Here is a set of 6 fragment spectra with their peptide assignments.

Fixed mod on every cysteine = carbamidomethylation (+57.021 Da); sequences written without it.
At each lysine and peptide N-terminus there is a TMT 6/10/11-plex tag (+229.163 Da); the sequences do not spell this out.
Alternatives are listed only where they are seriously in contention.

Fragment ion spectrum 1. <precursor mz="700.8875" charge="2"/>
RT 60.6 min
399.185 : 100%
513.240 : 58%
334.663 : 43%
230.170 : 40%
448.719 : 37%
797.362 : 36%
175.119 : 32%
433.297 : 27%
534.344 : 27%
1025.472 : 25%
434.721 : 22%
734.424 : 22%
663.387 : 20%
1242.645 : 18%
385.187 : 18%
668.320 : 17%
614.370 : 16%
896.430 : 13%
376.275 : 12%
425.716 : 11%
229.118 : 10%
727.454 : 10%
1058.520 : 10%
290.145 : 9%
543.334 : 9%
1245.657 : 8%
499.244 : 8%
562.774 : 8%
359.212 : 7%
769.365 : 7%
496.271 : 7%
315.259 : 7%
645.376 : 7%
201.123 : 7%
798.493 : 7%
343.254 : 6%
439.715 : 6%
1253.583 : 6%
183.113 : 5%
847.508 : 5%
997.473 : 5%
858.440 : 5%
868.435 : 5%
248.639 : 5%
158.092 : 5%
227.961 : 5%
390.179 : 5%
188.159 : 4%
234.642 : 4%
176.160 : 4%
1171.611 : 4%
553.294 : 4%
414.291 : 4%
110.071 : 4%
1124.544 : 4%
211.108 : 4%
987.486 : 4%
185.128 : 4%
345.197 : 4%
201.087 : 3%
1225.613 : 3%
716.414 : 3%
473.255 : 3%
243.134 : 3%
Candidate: LAEALAQANDR
Confidence: fairly confident, 90%
Next best: none in contention
Peak identities:
m/z 158.092: y1-NH3
m/z 175.119: y1
m/z 230.170: intact tag
m/z 290.145: y2
m/z 315.259: a1
m/z 343.254: b1
m/z 414.291: b2
m/z 543.334: b3
m/z 614.370: b4
m/z 727.454: b5
m/z 798.493: b6
m/z 858.440: y8
m/z 987.486: y9
m/z 1058.520: y10

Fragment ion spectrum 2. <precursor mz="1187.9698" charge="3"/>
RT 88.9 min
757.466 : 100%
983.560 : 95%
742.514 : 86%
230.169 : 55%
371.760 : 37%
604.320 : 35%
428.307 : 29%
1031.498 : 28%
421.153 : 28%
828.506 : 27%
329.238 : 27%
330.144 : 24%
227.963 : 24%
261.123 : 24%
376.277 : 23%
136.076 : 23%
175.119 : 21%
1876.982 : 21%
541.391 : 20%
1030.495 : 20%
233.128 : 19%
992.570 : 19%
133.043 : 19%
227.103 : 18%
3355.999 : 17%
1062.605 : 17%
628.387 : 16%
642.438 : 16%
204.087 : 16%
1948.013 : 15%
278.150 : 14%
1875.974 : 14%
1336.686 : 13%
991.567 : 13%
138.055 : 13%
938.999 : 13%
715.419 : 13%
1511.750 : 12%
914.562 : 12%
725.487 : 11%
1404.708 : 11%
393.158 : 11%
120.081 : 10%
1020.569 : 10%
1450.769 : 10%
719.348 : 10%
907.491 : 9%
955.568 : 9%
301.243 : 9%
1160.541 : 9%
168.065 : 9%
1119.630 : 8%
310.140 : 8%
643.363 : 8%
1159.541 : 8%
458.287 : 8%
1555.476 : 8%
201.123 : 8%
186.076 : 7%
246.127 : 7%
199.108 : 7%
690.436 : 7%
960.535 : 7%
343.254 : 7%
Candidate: VVLTDPEPYCIVAPETVIFCDGDPIKR
Confidence: fairly confident, 90%
Next best: none in contention
Peak identities:
m/z 120.081: imm. F
m/z 133.043: imm. C(cam)
m/z 136.076: imm. Y
m/z 175.119: y1
m/z 199.108: internal PE-CO
m/z 201.123: internal TV
m/z 227.103: internal PE
m/z 230.169: intact tag
m/z 233.128: internal PY-CO
m/z 261.123: internal PY
m/z 301.243: a1
m/z 329.238: b1
m/z 371.760: y4++
m/z 421.153: internal PYC
m/z 428.307: b2
m/z 541.391: b3
m/z 642.438: b4
m/z 725.487: y4-NH3
m/z 742.514: y4
m/z 757.466: b5
m/z 914.562: y6
m/z 955.568: a7
m/z 983.560: b7
m/z 1062.605: b8-H2O
m/z 1336.686: y9
m/z 1875.974: y14
m/z 1876.982: y14 isotope

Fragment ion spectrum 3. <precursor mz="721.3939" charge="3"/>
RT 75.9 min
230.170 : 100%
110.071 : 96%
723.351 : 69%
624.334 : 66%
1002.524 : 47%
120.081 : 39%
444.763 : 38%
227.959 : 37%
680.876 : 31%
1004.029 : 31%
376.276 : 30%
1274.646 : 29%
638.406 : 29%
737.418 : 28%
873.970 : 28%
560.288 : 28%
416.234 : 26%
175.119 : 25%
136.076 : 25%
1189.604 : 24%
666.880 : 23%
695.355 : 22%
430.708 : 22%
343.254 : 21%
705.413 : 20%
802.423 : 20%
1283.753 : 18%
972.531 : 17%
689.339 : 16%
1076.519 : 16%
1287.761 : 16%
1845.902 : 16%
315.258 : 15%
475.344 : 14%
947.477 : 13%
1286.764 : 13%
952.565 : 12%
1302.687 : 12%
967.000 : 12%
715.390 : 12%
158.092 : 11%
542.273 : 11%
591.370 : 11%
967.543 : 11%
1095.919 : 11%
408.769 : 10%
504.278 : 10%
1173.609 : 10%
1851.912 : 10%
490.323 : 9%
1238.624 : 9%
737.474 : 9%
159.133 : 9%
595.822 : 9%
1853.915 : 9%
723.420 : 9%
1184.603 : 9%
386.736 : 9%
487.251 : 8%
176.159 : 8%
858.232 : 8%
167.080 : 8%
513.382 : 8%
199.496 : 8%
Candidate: ADKDTSNGLLFFYGR
Confidence: confident, 99%
Next best: none in contention
Peak identities:
m/z 120.081: imm. F
m/z 136.076: imm. Y
m/z 158.092: y1-NH3
m/z 175.119: y1
m/z 230.170: intact tag
m/z 416.234: b2
m/z 444.763: b4++
m/z 542.273: y4
m/z 595.822: b7++
m/z 624.334: b8++
m/z 680.876: b9++
m/z 689.339: y5
m/z 715.390: prec-H2O+++
m/z 737.418: b10++
m/z 802.423: y6
m/z 873.970: y13++
m/z 972.531: y8
m/z 1173.609: y10
m/z 1274.646: y11

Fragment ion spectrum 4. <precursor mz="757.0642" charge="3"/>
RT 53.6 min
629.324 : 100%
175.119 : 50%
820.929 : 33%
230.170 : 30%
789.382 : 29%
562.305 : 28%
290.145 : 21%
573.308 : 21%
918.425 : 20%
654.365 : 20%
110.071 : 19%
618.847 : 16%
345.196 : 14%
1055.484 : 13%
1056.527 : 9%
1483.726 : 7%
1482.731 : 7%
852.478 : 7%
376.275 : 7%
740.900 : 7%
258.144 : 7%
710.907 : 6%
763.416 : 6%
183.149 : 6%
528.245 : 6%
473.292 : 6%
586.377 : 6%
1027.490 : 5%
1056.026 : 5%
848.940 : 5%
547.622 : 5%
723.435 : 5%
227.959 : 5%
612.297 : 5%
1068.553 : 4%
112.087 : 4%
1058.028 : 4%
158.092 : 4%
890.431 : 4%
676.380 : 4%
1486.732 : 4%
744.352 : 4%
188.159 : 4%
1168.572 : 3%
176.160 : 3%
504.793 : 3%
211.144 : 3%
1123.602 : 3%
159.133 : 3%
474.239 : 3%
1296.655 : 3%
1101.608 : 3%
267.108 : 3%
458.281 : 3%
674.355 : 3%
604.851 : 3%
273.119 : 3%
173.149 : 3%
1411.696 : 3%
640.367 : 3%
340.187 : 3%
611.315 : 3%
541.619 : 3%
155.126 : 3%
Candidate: DLDTDEHIKDPIEDR
Confidence: confident, 99%
Next best: none in contention
Peak identities:
m/z 110.071: imm. H
m/z 112.087: imm. R-NH3
m/z 158.092: y1-NH3
m/z 175.119: y1
m/z 183.149: internal PI-CO
m/z 211.144: internal PI
m/z 230.170: intact tag
m/z 267.108: internal EH
m/z 273.119: y2-NH3
m/z 290.145: y2
m/z 340.187: internal PIE
m/z 345.196: b1
m/z 458.281: b2
m/z 473.292: internal KD
m/z 528.245: b7++
m/z 573.308: b3
m/z 586.377: internal IKD
m/z 611.315: y5-H2O
m/z 612.297: y5-NH3
m/z 629.324: y5
m/z 674.355: b4
m/z 676.380: y9++
m/z 723.435: internal HIKD
m/z 740.900: y10++
m/z 744.352: y6
m/z 763.416: b9++
m/z 789.382: b5
m/z 820.929: b10++
m/z 848.940: y12++
m/z 890.431: a6
m/z 918.425: b6
m/z 1027.490: a7
m/z 1055.484: b7
m/z 1101.608: y7
m/z 1168.572: b8

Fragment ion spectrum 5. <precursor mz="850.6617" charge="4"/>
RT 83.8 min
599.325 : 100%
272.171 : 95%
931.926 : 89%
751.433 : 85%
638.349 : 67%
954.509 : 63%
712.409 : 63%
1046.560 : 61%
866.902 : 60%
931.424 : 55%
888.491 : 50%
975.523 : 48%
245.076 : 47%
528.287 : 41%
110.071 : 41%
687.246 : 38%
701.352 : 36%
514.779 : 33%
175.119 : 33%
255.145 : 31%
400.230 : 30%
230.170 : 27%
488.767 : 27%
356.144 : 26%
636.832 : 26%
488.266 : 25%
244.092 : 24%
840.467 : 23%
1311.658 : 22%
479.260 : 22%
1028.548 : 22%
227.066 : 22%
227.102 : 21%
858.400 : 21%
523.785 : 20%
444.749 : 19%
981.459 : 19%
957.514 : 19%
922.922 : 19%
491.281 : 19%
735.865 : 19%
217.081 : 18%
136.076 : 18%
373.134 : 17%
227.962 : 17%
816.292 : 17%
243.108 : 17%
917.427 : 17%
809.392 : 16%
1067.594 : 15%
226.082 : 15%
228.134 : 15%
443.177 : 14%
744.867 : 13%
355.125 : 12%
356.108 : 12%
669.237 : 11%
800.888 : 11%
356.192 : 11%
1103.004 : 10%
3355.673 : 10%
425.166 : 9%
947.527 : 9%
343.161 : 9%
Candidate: NFFIHSAPEESEDEVQDELNQLAQQPR
Confidence: confident, 99%
Next best: none in contention
Peak identities:
m/z 110.071: imm. H
m/z 175.119: y1
m/z 217.081: internal ES
m/z 227.066: internal ED-H2O
m/z 227.102: internal PE
m/z 228.134: internal VQ
m/z 230.170: intact tag
m/z 243.108: internal NQ
m/z 244.092: internal QD
m/z 245.076: internal ED
m/z 255.145: y2-NH3
m/z 272.171: y2
m/z 343.161: internal VQD
m/z 355.125: internal QDE-H2O
m/z 356.144: internal PEE
m/z 356.192: internal LNQ
m/z 373.134: internal QDE
m/z 400.230: y3
m/z 443.177: internal PEES
m/z 444.749: b5++
m/z 479.260: b6-H2O++
m/z 488.266: b6++
m/z 488.767: b6++ isotope
m/z 491.281: b2
m/z 514.779: b7-H2O++
m/z 523.785: b7++
m/z 528.287: y4
m/z 599.325: y5
m/z 636.832: b9++
m/z 638.349: b3
m/z 687.246: internal PEESED
m/z 701.352: b10++
m/z 712.409: y6
m/z 735.865: b11-H2O++
m/z 744.867: b11++
m/z 751.433: b4
m/z 809.392: b12++
m/z 840.467: y7
m/z 866.902: b13++
m/z 888.491: b5
m/z 931.424: b14++
m/z 931.926: b14++ isotope
m/z 947.527: a6
m/z 954.509: y8
m/z 957.514: b6-H2O
m/z 975.523: b6
m/z 1028.548: b7-H2O
m/z 1046.560: b7
m/z 1067.594: y9
m/z 1311.658: y11

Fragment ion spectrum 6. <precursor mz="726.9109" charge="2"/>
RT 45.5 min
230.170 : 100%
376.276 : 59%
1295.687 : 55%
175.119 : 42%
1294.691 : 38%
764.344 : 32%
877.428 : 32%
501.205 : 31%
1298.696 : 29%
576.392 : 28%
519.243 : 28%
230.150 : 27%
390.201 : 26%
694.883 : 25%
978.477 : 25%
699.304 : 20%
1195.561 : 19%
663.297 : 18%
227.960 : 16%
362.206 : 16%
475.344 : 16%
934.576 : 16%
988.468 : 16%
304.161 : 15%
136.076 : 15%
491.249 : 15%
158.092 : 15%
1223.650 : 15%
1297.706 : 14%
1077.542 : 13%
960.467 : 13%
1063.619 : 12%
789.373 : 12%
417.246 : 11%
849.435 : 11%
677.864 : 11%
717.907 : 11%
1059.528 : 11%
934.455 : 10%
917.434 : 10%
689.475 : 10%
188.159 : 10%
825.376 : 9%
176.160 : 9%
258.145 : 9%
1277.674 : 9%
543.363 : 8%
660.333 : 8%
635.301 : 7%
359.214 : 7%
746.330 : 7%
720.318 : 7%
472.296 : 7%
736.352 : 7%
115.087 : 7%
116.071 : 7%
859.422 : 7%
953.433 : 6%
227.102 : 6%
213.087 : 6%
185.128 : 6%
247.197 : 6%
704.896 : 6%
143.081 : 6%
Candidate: CEGSTLTVK
Confidence: confident, 99%
Next best: none in contention
Peak identities:
m/z 230.170: intact tag
m/z 362.206: a1
m/z 376.276: y1
m/z 390.201: b1
m/z 475.344: y2
m/z 491.249: a2
m/z 519.243: b2
m/z 576.392: y3
m/z 635.301: a4
m/z 663.297: b4
m/z 689.475: y4
m/z 717.907: prec-H2O++
m/z 736.352: a5
m/z 746.330: b5-H2O
m/z 764.344: b5
m/z 849.435: a6
m/z 859.422: b6-H2O
m/z 877.428: b6
m/z 934.576: y7
m/z 960.467: b7-H2O
m/z 978.477: b7
m/z 1059.528: b8-H2O
m/z 1063.619: y8
m/z 1077.542: b8

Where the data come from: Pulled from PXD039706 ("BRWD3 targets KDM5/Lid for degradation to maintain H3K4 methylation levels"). The sample was prepared from Drosophila melanogaster. The sample: material: embryos; time: 18-24 h after egg laying; extract: anti-HA immunoprecipitation; mixed conditions: BRWD3-HA IP and Oregon-R control IP, 3 replicates each. The peptides come from proteins digested with trypsin. Note that the data were acquired on Orbitrap Fusion with HCD fragmentation.